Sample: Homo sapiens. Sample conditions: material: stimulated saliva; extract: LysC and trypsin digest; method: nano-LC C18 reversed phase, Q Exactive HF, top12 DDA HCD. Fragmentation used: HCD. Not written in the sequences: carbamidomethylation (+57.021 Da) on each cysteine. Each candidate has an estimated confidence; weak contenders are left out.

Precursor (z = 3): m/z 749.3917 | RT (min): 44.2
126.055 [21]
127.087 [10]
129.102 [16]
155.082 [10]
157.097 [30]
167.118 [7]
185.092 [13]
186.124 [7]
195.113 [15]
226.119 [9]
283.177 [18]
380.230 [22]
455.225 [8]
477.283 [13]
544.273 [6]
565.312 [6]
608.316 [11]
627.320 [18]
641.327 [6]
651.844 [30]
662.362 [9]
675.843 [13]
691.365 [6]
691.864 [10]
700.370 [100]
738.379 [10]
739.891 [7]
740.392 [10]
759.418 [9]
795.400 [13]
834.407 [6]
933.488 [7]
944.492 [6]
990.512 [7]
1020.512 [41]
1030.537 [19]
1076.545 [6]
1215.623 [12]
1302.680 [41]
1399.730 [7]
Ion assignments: 127.087 -> internal GP-CO | 129.102 -> y1-H2O | 155.082 -> internal GP | 167.118 -> internal PP-CO | 186.124 -> internal GK | 195.113 -> internal PP | 226.119 -> internal PQ | 283.177 -> internal PGK | 380.230 -> internal PPGK | 477.283 -> internal PPPGK | 544.273 -> y5 | 565.312 -> internal PGKPQG | 641.327 -> y6 | 651.844 -> y13^2 | 691.365 -> y14-H2O^2 | 691.864 -> y14-H2O^2 iso1 | 700.370 -> y14^2 | 738.379 -> y7 | 739.891 -> y15-H2O^2 | 740.392 -> y15-H2O^2 iso1 | 795.400 -> y8 | 1020.512 -> y10 | 1302.680 -> y13 | 1399.730 -> y14
Hits:
#1 (+43.01)-GNRPQGPPPPGKPQGPPPQGDK	strong, 90%
PTMs: carbamylation on the N-terminus | Monoisotopic mass: 2245.1352 Da | Error: +8.0 ppm | Protein's organism: Homo sapiens | Neutral mass: 2245.153 Da | Order taken from the database: G1-P8, P10-K12, P13-Q14, P18-K22